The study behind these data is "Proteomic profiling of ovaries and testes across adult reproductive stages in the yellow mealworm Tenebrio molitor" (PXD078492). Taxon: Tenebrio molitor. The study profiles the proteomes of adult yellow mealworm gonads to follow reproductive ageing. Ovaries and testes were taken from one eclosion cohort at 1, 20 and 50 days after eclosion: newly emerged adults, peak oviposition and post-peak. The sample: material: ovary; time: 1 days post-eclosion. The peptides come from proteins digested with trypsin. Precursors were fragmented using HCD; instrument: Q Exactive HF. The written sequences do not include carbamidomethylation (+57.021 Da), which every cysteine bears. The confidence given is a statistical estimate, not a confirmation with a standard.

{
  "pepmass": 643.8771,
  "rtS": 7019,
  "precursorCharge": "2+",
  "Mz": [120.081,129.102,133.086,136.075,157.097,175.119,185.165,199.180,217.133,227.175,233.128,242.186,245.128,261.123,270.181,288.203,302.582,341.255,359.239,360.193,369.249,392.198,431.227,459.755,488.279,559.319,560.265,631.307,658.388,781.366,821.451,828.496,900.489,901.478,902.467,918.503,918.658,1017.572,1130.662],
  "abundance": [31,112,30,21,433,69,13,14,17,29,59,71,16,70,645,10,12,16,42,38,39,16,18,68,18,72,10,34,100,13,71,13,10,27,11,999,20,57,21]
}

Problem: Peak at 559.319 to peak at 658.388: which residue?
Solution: A gap of 99.069 fits valine (V), residue mass 99.068.

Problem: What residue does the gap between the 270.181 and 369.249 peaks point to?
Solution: The gap amounts to 99.068; the matching residue is valine (V) at residue mass 99.068.

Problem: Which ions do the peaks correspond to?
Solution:
y1	175.119
y2	288.203
y3	359.239
y4	488.279
y5	559.319
y6	658.388
y7	821.451
y8	918.503
y8++	459.755
y9	1017.572
y10	1130.662
b1	157.097
b2	270.181
b3	369.249
y8-H2O	900.489
y8-NH3	901.478
a1	129.102
a2	242.186
a3	341.255
internal PY-CO	233.128
internal PY	261.123
internal VPY	360.193
internal PYVA	431.227
internal PYVAEA	631.307
imm. Y	136.075

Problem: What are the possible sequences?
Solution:
1. [+43.0058]-LLVPYVAEAIR, 90%